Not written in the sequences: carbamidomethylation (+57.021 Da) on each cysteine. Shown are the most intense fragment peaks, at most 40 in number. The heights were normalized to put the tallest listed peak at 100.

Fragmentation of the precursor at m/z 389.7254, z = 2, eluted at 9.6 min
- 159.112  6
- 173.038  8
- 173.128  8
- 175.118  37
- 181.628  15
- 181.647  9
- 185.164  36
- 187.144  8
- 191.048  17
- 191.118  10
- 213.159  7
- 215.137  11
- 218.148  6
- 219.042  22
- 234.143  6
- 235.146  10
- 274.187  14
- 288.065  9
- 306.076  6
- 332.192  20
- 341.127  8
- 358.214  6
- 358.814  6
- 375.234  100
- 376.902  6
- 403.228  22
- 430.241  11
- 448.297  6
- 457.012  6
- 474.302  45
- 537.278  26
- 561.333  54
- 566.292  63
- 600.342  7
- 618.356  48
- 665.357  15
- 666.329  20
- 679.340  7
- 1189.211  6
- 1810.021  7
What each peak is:
  218.15 y(2)
  332.19 y(4)
  403.23 y(5)
  566.29 y(6)
  665.36 y(7)
  213.16 b(2)
  358.21 b(3)-H2O
  185.16 a(2)
Assignment: IVYAGGAK, 0.99
Modifications: none
Calculated mass: 777.4385 Da
Precursor mass error: -2.9 ppm
Bonds covered: 5 of 7
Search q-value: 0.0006
Measured neutral mass: 777.436 Da

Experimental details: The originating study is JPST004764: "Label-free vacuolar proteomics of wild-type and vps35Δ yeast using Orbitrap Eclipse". The biological material was derived from Saccharomyces cerevisiae. Sample details: strain: BY4741; material: isolated vacuoles; genotype: vps35 deletion; time: stationary phase. Enzymatic digestion was performed using trypsin. Mass spectrometer Orbitrap Eclipse, fragmentation HCD.